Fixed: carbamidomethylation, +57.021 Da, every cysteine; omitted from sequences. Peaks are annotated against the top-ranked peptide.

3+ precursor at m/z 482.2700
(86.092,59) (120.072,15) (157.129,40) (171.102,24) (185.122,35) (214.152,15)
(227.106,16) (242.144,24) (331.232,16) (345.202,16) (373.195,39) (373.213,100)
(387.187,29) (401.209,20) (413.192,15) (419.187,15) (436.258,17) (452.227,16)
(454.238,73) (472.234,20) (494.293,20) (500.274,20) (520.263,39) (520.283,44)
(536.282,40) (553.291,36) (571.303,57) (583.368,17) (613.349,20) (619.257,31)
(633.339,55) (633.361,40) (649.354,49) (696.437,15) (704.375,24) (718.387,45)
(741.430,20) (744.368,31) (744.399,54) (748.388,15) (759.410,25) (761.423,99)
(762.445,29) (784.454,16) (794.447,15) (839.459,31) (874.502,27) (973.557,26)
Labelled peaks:
373.21: y3 +PEK
520.28: y4 +F
633.36: y5 +L
761.42: y6 +Q
874.50: y7 +I
973.56: y8 +V
472.23: b5
571.30: b6 +V
744.40: y6-NH3
454.24: b5-H2O
553.29: b6-H2O
794.45: b8-H2O
214.15: a3
387.19: int. GTEV
Best candidate: ALGTEVIQLFPEK
Assignment confidence: near certain, 99%
Mods: none
Monoisotopic mass: 1443.7973 Da
From protein: Apoptosis-inducing factor 1, mitochondrial (AIFM1, O95831)
Position in protein: 325-337
Organism: Homo sapiens
Observed mass: 1443.788 Da
Order taken from the database: A1-E5, P11-K13

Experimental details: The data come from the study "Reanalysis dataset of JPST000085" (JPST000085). Origin (species): Homo sapiens. Conditions of this sample: strain: 585A1 induced pluripotent stem cell line; material: cells. Digestion enzyme: trypsin. The instrument in this experiment was TripleTOF 5600.